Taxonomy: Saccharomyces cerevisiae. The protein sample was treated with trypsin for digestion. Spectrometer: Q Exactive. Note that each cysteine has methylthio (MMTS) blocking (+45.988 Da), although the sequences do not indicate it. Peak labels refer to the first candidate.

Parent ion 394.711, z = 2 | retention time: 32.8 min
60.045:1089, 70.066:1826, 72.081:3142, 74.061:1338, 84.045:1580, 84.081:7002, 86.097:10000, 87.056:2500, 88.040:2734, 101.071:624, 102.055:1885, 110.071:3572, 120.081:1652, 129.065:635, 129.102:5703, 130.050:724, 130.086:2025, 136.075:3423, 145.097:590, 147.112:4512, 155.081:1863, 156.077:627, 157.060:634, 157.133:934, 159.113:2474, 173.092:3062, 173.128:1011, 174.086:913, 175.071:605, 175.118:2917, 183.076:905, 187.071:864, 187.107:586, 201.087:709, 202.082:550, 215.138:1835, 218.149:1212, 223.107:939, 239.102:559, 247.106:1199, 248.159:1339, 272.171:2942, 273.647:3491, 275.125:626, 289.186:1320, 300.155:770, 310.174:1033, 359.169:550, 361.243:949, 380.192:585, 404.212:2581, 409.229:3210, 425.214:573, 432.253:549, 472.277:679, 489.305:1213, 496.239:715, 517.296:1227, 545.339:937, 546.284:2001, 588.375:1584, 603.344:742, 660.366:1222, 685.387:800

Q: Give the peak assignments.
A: 84.045 is Imm-E-H2O; 84.081 is Imm-K-NH3; 86.097 is Imm-L/I; 88.040 is Imm-D; 102.055 is a_1; 129.102 is y_1-H2O; 130.086 is y_1-NH3; 147.112 is y_1; 173.092 is a_2; 183.076 is b_2-H2O; 201.087 is b_2; 218.149 is y_2; 289.186 is y_3; 300.155 is ALD internal; 404.212 is y_4; 517.296 is y_5

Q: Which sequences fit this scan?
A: EAALDAAK, almost certain, 99%

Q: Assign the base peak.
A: m/z 86.097 is assigned as Imm-L/I, that is, the immonium ion of leucine or isoleucine.

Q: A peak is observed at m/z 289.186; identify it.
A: m/z 289.186 is identified as y_3, representing the last 3 residues (AAK), charge 1+.

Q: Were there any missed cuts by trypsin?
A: No site was missed.

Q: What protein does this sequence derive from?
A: Outer mitochondrial transmembrane helix translocase (MSP1, P28737), residues 304 to 311.